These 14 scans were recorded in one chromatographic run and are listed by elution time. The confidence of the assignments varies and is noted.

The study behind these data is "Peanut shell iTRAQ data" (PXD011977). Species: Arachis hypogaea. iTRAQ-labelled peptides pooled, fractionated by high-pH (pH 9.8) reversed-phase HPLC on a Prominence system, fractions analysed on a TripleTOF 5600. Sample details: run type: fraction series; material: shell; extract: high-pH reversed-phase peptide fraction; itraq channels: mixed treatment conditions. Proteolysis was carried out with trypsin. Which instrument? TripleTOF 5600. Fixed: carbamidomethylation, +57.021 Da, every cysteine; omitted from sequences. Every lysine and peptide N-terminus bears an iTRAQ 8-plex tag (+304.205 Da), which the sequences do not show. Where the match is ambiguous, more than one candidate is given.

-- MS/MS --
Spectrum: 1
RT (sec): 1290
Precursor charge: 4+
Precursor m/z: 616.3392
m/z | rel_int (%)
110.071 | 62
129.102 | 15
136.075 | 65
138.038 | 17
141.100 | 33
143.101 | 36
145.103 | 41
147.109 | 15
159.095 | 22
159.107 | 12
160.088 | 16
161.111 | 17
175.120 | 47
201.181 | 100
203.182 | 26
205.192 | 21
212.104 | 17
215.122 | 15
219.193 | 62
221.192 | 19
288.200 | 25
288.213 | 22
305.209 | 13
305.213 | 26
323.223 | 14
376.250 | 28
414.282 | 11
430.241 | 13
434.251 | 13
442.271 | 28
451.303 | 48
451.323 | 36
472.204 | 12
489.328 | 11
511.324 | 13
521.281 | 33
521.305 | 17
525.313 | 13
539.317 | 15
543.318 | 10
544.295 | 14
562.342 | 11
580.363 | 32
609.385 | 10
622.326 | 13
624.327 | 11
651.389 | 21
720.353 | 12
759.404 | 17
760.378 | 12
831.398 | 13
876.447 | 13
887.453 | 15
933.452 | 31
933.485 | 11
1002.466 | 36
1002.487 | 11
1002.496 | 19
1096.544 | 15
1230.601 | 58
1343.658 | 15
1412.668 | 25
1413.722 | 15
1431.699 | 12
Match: TDTHQDIDISPVALAEK at M+1 (almost certain, 99%)
Elemental formula: C93[13C]14H177N27[15N]2O36
Order not fixed by the main ion series: T1-D2, I7-D8, S10-L14
Identified fragments: imm. H 110.071, intact tag 305.213, y(1) 451.323, int(QDID) 472.204, b(2) 521.281, y(2)-H2O 562.342, y(2) 580.363, b(3) 622.326, y(3) 651.389, b(4) 759.404, b(5) 887.453, b(6) 1002.487, b(8) 1230.601, b(9) 1343.658

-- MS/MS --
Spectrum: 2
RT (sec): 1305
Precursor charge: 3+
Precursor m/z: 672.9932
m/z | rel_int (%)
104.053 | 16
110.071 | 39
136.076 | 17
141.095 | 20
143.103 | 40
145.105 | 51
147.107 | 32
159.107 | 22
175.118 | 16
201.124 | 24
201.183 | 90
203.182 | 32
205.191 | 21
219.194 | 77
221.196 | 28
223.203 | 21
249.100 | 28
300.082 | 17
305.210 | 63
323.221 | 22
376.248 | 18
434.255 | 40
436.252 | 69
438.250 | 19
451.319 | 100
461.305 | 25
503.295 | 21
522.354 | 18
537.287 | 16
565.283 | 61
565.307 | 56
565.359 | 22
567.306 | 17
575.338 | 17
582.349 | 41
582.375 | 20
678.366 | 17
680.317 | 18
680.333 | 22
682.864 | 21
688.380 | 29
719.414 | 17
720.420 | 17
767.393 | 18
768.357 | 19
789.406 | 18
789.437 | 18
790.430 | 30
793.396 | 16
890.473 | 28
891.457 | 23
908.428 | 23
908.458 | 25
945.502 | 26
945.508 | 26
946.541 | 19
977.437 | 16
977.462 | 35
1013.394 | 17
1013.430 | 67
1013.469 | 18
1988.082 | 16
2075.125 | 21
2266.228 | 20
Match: EMDSMDITTNAINTR at M+1 (almost certain, 99%)
Elemental formula: C74[13C]7H138N23[15N]O31S2
Order not fixed by the main ion series: S4-D6, N10-A11, I12-T14
Identified fragments: imm. M 104.053, y(1) 175.118, b(1) 434.255, y(4) 503.295, b(2) 565.307, b(3) 680.317, y(6) 688.380, y(7) 789.406, y(8) 890.473, b(6) 1013.430

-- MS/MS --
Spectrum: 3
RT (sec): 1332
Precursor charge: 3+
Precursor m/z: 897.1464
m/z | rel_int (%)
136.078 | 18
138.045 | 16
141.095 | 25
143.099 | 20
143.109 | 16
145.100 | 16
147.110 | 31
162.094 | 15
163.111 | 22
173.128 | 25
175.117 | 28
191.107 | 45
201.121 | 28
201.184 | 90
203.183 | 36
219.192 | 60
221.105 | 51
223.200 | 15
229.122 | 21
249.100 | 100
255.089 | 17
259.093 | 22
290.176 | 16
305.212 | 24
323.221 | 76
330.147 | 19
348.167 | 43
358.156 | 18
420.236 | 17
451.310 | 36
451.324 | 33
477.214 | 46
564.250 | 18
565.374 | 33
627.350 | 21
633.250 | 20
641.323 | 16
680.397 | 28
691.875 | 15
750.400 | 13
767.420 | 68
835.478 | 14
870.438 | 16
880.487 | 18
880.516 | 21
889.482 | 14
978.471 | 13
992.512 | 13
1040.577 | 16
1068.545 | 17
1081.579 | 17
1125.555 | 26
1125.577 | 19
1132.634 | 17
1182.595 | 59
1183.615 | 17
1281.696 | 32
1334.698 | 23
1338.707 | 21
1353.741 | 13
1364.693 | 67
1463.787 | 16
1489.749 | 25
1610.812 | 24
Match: not identified

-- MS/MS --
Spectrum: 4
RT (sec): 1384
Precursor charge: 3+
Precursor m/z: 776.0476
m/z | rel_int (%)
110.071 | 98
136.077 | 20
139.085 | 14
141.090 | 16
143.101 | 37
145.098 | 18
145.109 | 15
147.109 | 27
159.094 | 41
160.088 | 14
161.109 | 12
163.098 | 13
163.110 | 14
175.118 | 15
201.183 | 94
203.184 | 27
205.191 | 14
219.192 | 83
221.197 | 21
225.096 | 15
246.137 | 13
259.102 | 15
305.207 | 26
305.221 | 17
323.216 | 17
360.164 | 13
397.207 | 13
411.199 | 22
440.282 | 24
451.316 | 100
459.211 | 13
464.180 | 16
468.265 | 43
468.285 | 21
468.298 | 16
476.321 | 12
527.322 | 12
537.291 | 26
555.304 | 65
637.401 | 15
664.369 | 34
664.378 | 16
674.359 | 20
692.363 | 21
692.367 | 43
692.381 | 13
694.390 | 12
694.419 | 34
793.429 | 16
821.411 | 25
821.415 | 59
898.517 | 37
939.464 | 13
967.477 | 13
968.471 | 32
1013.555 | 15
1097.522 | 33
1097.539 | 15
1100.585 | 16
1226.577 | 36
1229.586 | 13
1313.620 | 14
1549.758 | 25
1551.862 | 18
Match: YSHEFEESN[Deamidated]GFGWK (almost certain, 98%)
Elemental formula: C93[13C]14H148N24[15N]2O32
Order not fixed by the main ion series: G10-F11
Identified fragments: imm. H 110.071, imm. Y 136.077, imm. W 159.094, a(1) 440.282, y(1) 451.316, b(1) 468.285, a(2) 527.322, b(2)-H2O 537.291, b(2) 555.304, y(2) 637.401, a(3) 664.369, b(3)-H2O 674.359, b(3) 692.367, y(3) 694.419, b(4) 821.411, y(5) 898.517, b(5) 968.471, y(6) 1013.555, b(6) 1097.522, y(7) 1100.585, b(7) 1226.577, y(8) 1229.586, b(8) 1313.620

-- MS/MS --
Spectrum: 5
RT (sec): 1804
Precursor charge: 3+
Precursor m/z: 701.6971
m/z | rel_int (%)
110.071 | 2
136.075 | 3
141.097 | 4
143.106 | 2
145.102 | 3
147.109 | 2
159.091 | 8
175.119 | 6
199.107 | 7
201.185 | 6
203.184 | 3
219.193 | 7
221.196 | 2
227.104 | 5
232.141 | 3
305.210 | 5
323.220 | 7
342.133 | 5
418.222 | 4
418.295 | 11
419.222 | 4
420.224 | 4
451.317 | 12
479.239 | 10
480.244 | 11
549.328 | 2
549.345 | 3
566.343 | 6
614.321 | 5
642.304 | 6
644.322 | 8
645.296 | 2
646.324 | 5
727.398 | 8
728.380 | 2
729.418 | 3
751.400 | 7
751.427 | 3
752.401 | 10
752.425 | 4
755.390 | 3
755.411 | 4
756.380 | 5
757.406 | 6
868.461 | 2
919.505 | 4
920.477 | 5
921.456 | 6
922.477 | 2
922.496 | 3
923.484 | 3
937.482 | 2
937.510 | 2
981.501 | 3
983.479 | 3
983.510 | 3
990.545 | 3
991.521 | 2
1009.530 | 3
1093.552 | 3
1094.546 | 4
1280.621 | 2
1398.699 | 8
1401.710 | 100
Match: IMSDVSAPEDWDK at M+2 (highly likely, 90%)
Elemental formula: C78[13C]14H145N21[15N]2O30S
Order not fixed by the main ion series: S3-D4, V5-S6, P8-D10
Identified fragments: imm. W 159.091, b(1) 418.295, y(1) 451.317, y(2)-NH3 549.328, b(2) 549.345, y(2) 566.343, b(4) 751.400, b(4) 13C 752.401, y(3) 752.425, b(6) 937.510, y(6) 1093.552, y(6) 13C 1094.546

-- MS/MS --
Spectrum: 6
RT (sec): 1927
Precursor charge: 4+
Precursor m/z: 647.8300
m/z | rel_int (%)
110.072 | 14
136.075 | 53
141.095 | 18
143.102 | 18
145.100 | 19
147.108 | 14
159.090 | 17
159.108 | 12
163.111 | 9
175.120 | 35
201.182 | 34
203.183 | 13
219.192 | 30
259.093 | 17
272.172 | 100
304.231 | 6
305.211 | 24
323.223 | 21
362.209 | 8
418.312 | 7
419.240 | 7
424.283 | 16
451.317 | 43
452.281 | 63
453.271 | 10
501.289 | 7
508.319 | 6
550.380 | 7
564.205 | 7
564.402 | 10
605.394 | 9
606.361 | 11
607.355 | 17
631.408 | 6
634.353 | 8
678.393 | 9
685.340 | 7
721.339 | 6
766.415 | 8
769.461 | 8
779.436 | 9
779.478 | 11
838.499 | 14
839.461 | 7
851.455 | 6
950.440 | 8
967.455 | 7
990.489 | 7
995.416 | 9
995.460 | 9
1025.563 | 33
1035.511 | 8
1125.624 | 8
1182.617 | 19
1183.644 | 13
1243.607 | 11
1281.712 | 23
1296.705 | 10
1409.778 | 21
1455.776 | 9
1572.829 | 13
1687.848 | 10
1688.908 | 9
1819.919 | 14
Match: FPGYMDYQVGMRPQIPVER at M+1 (about even, 45%); or FPGYMDYQVGMRPQ[Deamidated]IPVER (less likely, 15%)
A deamidated peptide is hard to tell from a heavier isotope of the unmodified one.
Identified fragments, assuming the first: imm. Y 136.075, y(1) 175.120, intact tag 305.211, y(6)-H2O++ 362.209, a(1) 424.283, b(1) 452.281, b(3) 606.361, b(15)-H2O++ 1035.511, y(9) 1125.624, y(11) 1281.712, y(12) 1409.778, y(13) 1572.829, y(14) 1687.848

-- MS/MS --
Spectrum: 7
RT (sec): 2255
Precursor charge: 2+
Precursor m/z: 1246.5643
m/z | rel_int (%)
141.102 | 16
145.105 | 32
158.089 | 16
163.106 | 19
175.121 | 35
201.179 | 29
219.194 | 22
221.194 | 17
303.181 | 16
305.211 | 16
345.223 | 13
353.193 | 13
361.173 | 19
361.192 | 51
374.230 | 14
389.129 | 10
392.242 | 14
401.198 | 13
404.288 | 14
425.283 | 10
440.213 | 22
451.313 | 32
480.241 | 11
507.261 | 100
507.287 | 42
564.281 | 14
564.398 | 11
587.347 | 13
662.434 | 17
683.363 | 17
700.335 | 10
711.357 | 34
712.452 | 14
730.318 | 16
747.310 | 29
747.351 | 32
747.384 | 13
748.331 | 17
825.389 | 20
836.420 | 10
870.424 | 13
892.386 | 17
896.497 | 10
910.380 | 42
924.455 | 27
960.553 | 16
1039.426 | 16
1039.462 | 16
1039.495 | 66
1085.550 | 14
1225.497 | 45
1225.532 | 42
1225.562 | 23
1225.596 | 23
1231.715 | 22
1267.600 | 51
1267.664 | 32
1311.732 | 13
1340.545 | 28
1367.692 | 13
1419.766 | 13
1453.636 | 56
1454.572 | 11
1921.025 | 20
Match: SN[Deamidated]GFGGVDLDWEYPSSDADR (almost certain, 99%)
Elemental formula: C101[13C]7H154N27[15N]O40
Order not fixed by the main ion series: P14-D19
Identified fragments: y(1)-NH3 158.089, y(1) 175.121, intact tag 305.211, int(SDAD) 389.129, b(1) 392.242, b(2) 507.261, b(3) 564.281, a(4) 683.363, b(4) 711.357, y(7) 747.310, b(6) 825.389, y(8)-H2O 892.386, y(8) 910.380, b(7) 924.455, y(9) 1039.426, b(8) 1039.495, y(10) 1225.497, b(10) 1267.600, y(11) 1340.545, y(12) 1453.636

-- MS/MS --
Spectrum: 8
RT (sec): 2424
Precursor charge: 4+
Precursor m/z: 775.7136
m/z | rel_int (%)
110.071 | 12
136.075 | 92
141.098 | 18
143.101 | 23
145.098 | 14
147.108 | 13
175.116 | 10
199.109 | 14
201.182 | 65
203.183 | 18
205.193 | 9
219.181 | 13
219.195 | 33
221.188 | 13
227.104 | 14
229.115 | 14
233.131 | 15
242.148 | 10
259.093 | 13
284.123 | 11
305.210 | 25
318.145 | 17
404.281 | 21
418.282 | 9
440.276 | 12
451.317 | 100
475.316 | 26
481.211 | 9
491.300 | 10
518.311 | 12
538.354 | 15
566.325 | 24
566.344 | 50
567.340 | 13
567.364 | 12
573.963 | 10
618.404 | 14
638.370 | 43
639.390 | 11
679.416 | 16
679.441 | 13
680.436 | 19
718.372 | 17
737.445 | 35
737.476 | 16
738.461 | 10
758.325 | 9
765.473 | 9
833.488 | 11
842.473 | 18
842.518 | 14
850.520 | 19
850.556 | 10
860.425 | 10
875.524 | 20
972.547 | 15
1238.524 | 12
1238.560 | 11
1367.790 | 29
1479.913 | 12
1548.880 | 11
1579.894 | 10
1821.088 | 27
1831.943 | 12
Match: VAYVLQGSGVAGIVLPEKEEK at M+1 (highly likely, 90%)
Elemental formula: C120[13C]21H236N33[15N]3O40
Order not fixed by the main ion series: Q6-V10, G12-L15, P16-E20
Identified fragments: imm. Y 136.075, int(AGI) 242.148, intact tag 305.210, b(1) 404.281, y(1) 451.317, b(2) 475.316, b(3) 638.370, b(4) 737.445, b(5) 850.520, y(10)++ 875.524, y(6) 1367.790, y(11) 1821.088

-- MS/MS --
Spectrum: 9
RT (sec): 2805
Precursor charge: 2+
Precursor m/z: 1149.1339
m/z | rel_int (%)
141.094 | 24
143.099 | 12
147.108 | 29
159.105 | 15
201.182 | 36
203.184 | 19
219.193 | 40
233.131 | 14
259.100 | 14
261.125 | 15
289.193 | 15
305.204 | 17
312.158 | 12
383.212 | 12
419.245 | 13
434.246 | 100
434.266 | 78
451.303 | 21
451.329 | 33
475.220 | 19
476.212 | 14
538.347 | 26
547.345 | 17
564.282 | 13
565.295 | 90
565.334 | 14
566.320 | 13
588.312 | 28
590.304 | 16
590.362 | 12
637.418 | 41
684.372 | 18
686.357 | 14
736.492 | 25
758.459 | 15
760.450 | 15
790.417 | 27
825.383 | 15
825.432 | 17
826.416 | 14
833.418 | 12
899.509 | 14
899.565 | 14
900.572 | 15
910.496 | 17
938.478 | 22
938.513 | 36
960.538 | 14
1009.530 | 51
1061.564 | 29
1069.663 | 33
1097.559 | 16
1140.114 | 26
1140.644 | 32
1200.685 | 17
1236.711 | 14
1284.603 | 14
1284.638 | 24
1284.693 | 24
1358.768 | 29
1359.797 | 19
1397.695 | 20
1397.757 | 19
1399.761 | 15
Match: EMPYIASMGIYVVSK at M+1 (almost certain, 99%)
Elemental formula: C91[13C]14H170N22[15N]2O28S2
Order not fixed by the main ion series: E1-M2, P3-I5, S14-K15
Identified fragments: y(2) 538.347, b(2) 565.295, y(3) 637.418, y(4) 736.492, y(5) 899.565, y(5) 13C 900.572, a(5) 910.496, b(5) 938.513, b(6) 1009.530, y(7) 1069.663, parent-NH3++ 1140.114, y(8) 1200.685, b(9) 1284.638, y(10) 1358.768, b(10) 1397.695

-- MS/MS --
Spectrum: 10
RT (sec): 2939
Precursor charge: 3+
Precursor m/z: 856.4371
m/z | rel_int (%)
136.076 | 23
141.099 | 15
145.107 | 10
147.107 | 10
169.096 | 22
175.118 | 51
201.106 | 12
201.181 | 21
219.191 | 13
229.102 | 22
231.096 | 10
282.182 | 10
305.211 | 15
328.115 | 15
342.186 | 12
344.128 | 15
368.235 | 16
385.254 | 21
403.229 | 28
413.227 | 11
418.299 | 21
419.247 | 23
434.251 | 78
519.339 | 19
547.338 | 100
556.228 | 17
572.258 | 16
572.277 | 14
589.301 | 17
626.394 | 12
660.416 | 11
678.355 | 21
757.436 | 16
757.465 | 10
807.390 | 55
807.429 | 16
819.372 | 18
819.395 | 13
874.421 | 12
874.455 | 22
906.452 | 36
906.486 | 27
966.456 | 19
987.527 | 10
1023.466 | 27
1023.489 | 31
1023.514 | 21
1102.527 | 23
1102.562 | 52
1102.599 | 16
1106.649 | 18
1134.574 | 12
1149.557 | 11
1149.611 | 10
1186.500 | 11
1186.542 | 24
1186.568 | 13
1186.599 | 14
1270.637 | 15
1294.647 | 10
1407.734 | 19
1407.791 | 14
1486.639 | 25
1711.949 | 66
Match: NMQEVPMLAVNYDMGALPIR at M+1 (highly likely, 90%); or NMQEVPMLAVN[Deamidated]YDMGALPIR (less likely, 5%)
A deamidated peptide is hard to tell from a heavier isotope of the unmodified one.
Elemental formula: C105[13C]7H184N29[15N]O32S3
Order not fixed by the main ion series: M2-Q3, P6-M7, L8-V10, N11-D13, G15-L17, P18-I19
Identified fragments, assuming the first: imm. Y 136.076, y(1) 175.118, intact tag 305.211, y(3)-NH3 368.235, y(3) 385.254, b(1) 419.247, y(6) 626.394, b(3) 678.355, y(7) 757.436, b(4) 807.390, b(5) 906.452, b(7) 1134.574, y(10) 1149.557

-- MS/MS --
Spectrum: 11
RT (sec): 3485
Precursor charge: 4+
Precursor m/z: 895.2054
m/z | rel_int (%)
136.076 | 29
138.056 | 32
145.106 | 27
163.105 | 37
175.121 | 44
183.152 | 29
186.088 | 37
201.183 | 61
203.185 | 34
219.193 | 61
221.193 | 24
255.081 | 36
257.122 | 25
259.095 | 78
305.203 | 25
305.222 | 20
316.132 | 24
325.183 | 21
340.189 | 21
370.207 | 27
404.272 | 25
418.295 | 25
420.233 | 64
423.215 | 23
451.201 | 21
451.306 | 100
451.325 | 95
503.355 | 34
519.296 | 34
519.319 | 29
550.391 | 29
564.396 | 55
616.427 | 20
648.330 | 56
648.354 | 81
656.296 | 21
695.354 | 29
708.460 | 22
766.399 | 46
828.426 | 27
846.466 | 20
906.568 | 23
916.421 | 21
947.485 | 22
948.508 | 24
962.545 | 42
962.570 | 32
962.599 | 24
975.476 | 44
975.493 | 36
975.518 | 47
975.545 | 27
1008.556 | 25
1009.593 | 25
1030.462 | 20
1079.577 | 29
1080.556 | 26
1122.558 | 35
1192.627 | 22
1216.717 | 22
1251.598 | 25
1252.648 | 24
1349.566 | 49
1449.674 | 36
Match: DVEPTEFEESIGQALFDLENTNTELK at M+1 (more likely than not, 75%); or DVEPTEFEESIGQALFDLEN[Deamidated]TNTELK (less likely, 10%)
A deamidated peptide is hard to tell from a heavier isotope of the unmodified one.
Identified fragments, assuming the first: int(GQA) 257.122, int(IGQA) 370.207, b(1) 420.233, y(1) 451.325, y(2) 564.396, b(3) 648.354, b(5)-H2O 828.426, b(5) 846.466, b(6) 975.493, y(6) 1009.593, b(7) 1122.558, b(8) 1251.598, y(8) 1252.648, b(10)-H2O 1449.674

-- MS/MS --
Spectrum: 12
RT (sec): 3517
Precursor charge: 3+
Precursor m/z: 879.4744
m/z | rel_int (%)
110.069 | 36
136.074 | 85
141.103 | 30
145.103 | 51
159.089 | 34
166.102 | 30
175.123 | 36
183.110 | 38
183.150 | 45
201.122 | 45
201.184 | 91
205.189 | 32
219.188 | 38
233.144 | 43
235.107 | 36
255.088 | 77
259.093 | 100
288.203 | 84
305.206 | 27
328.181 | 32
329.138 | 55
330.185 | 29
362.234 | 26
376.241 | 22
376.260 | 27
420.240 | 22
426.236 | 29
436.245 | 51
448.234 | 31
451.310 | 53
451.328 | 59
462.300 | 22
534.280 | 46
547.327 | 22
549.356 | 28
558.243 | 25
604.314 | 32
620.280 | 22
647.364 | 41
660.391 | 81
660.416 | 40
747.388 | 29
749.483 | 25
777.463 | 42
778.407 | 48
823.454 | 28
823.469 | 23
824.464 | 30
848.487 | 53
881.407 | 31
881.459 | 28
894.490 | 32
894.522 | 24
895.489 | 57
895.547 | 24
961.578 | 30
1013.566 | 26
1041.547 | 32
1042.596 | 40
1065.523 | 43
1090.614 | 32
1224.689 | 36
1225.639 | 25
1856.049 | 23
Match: GQGIYAFVTLVDSVPYSEDLR at M+3 (about even, 55%)
Identified fragments: imm. Y 136.074, y(2) 288.203, b(1) 362.234, a(2) 462.300, b(4) 660.391, y(13)++ 747.388, b(5) 823.469, b(6) 894.490, b(6) 13C 895.489, a(7) 1013.566, b(7) 1041.547, y(9) 1065.523

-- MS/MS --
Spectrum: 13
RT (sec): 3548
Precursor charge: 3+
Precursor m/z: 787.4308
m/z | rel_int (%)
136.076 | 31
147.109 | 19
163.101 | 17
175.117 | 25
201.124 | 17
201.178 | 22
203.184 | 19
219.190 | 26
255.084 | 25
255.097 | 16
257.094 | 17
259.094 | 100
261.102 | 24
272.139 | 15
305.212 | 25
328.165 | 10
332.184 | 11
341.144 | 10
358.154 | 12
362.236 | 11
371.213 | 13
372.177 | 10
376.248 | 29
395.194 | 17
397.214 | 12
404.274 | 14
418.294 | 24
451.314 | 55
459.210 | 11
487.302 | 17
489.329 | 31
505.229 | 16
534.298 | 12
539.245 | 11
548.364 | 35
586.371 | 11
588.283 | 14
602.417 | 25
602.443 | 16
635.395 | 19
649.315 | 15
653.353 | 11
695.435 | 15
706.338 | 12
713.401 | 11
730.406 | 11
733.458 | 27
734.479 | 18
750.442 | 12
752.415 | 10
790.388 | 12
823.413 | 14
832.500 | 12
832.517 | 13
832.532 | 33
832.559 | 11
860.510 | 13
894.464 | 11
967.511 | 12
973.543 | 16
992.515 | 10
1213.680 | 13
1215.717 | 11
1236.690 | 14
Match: AILMVFQELEMDSPK at M+1 (almost certain, 99%)
Elemental formula: C92[13C]14H175N23[15N]2O30S2
Order not fixed by the main ion series: F6-E8, L9-M11
Identified fragments: intact tag 305.212, int(ELE) 372.177, b(1) 376.248, y(1) 451.314, b(2) 489.329, y(2) 548.364, b(3) 602.417, y(3) 635.395, b(4) 733.458, y(4) 750.442, b(5) 832.532, y(14)++ 992.515, b(8) 1236.690

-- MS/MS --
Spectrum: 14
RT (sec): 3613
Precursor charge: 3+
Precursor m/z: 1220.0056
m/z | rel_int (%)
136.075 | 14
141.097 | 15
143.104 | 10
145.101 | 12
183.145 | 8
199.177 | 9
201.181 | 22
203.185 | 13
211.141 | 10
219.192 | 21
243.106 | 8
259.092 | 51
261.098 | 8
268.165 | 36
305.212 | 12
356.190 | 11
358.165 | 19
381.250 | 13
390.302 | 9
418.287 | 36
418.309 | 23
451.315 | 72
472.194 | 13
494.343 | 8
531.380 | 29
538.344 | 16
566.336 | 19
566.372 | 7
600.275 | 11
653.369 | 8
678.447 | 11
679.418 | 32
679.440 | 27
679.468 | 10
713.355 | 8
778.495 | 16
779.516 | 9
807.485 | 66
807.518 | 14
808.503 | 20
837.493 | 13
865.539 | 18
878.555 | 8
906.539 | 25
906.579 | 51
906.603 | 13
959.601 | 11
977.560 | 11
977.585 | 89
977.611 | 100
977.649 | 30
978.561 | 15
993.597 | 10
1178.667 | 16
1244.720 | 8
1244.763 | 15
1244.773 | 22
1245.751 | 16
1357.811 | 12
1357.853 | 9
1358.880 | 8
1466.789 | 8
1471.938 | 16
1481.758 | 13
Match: LLFEVAPLGLLIENAGGYSTDGQQSVLDK at M+2 (more likely than not, 65%); or LLFEVAPLGLLIEN[Deamidated]AGGYSTDGQQSVLDK at M+1 (less likely, 30%)
A deamidated peptide is hard to tell from a heavier isotope of the unmodified one.
Identified fragments, assuming the first: imm. Y 136.075, int(NAG) 243.106, int(VAP) 268.165, intact tag 305.212, int(VAPL) 381.250, a(1) 390.302, y(1) 451.315, b(2) 531.380, y(2) 566.336, b(3) 678.447, y(3) 679.440, y(4) 778.495, b(4) 807.485, y(5) 865.539, b(6)-H2O 959.601, b(6) 977.585, y(6) 993.597, y(8) 1178.667, b(9) 1244.763, b(10) 1357.853, y(11) 1481.758